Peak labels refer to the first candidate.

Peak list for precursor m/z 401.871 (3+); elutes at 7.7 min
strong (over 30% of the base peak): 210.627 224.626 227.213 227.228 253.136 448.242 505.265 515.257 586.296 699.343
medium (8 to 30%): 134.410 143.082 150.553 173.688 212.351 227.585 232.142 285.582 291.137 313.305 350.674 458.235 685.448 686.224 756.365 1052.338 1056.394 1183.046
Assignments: 224.626 is b4++, 515.257 is y5+, 586.296 is y6+, 253.136 is b5++, 505.265 is b5+, 699.343 is y7+, 448.242 is b4+, 756.365 is y8+, 232.142 is y2+, 458.235 is y4+
Peptide call: RGPHGP[Oxidation]AGPEGR
Estimated confidence: 0.90
Chemical formula: C49H78N20O16 | Share of listed intensity explained: 47% | Backbone bonds with an ion: 6 of 11 | Source protein: Collagen alpha-1(V) chain isoform X2 (col5a1, A0AC58ICA1) | Position in protein: 1600-1611 | Taxon: Danio rerio | Precursor neutral mass: 1202.591 Da | Order taken from the database: R1-H4, P9-E10, G11-R12

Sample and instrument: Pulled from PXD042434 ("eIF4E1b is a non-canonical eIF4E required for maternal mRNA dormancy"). The sample derives from Danio rerio. The digesting enzyme was trypsin. Precursors were fragmented using HCD.